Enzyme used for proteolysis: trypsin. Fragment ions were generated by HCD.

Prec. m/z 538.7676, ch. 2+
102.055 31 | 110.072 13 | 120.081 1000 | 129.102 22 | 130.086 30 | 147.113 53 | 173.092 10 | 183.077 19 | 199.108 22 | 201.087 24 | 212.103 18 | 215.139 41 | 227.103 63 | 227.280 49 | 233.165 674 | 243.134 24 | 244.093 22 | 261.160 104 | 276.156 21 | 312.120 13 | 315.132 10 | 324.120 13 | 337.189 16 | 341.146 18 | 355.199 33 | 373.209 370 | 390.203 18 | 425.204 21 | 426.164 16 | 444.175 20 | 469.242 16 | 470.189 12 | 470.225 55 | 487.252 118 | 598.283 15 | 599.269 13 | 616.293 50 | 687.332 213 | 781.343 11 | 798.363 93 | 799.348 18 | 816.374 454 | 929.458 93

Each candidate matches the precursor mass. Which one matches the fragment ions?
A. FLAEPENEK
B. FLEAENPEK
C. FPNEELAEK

Answer: B, FLEAENPEK. b and y ions with a match: 8 for A, 10 for B and 3 for C.

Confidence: near certain
Marked peaks:
102.055,E immonium
120.081,F immonium
129.102,y1-H2O
130.086,y1-NH3
147.113,y1
173.092,internal-EA-CO
183.077,internal-EA-H2O
199.108,internal-PE-CO
201.087,internal-EA
212.103,internal-NP
215.139,internal-LE-CO
227.103,internal-PE
233.165,a2
243.134,internal-LE
244.093,internal-EN
261.160,b2
276.156,y2
315.132,internal-AEN
341.146,internal-ENP
355.199,y3-H2O
373.209,y3
390.203,b3
444.175,internal-EAEN
469.242,y4-H2O
470.189,internal-ENPE
470.225,y4-NH3
487.252,y4
598.283,y5-H2O
599.269,y5-NH3
616.293,y5
687.332,y6
798.363,y7-H2O
799.348,y7-NH3
816.374,y7
929.458,y8